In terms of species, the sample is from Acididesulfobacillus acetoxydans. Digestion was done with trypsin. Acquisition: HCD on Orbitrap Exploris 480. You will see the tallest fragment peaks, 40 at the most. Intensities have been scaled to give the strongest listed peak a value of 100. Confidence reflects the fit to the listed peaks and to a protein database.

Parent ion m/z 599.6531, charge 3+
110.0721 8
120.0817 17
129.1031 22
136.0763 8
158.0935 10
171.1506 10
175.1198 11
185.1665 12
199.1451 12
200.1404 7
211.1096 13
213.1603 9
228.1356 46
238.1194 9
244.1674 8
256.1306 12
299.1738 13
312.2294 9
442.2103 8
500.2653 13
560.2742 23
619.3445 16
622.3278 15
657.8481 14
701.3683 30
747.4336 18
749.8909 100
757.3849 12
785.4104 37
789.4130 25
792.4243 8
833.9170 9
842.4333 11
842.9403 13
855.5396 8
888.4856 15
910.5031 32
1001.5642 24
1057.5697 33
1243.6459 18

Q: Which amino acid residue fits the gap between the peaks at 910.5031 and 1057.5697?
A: The gap comes to 147.0666. The residue that fits is phenylalanine (F), residue mass 147.0684.

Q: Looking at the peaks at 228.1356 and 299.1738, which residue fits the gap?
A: Taking the difference yields 71.0382, in agreement with alanine (A), residue mass 71.0371.

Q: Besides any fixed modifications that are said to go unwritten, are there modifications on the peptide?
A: No, nothing to report.

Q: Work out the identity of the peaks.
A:
- 175.1198: y(1) +R
- 619.3445: y(5)
- 747.4336: y(6) +K
- 910.5031: y(7) +Y
- 1057.5697: y(8) +F
- 1243.6459: y(9) +W
- 622.3278: y(9) 2+
- 657.8481: y(10) 2+ +A
- 701.3683: y(11) 2+ +S
- 749.8909: y(12) 2+ +P
- 500.2653: y(12) 3+
- 785.4104: y(13) 2+ +A
- 842.4333: y(14) 2+ +N
- 228.1356: b(2) +IN
- 299.1738: b(3) +A
- 158.0935: y(1)-NH3
- 833.9170: y(14)-NH3 2+
- 211.1096: b(2)-NH3
- 200.1404: a(2)
- 238.1194: internal APS-H2O
- 256.1306: internal APS
- 442.2103: internal PSAW
- 120.0817: imm(F)
- 136.0763: imm(Y)
- 842.9403: y(14) 2+ isotope

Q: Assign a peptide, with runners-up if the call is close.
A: INAPSAWFYKTETLR
Match probability: 99%
Probable second peptide in the scan: VVLVDTDIGLR [z=2] - b(2) 199.1451, b(3) 312.2294, y(7) 789.4130, y(8) 888.4856, y(9) 1001.5642